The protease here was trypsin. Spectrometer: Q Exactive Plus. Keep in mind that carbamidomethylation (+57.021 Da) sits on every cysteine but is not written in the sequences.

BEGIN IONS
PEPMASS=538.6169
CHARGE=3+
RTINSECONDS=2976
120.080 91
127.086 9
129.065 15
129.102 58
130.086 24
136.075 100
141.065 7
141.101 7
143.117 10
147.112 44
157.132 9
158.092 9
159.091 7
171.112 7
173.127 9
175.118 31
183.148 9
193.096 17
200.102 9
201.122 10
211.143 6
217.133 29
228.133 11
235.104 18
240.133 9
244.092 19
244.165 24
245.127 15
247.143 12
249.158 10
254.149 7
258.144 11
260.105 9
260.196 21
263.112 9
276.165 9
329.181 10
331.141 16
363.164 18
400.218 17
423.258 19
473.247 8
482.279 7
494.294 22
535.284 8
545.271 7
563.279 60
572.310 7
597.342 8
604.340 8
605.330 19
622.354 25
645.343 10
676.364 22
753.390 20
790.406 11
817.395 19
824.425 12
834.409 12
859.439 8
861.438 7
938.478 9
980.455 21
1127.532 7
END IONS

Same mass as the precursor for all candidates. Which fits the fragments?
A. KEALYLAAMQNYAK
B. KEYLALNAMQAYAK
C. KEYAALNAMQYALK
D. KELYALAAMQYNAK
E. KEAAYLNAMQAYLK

Answer: E (KEAAYLNAMQAYLK).

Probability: 0.99
Explained peaks: 147.112 y1 | 260.196 y2 | 423.258 y3 | 494.294 y4 | 622.354 y5 | 753.390 y6 | 824.425 y7 | 938.478 y8 | 258.144 b2 | 329.181 b3 | 400.218 b4 | 563.279 b5 | 676.364 b6 | 790.406 b7 | 861.438 b8 | 129.102 y1-H2O | 130.086 y1-NH3 | 605.330 y5-NH3 | 240.133 b2-H2O | 545.271 b5-H2O | 535.284 a5 | 200.102 internal-QA | 228.133 internal-LN | 260.105 internal-MQ | 331.141 internal-AMQ | 363.164 internal-QAY | 136.075 imm(Y)
Apparently also in the isolation window: AGDFPFYGDYAVHR [z=3] - 129.065 b2 | 175.118 y1 | 244.092 b3 | 482.279 y4 | 645.343 y5 | 817.395 y7 | 980.455 y8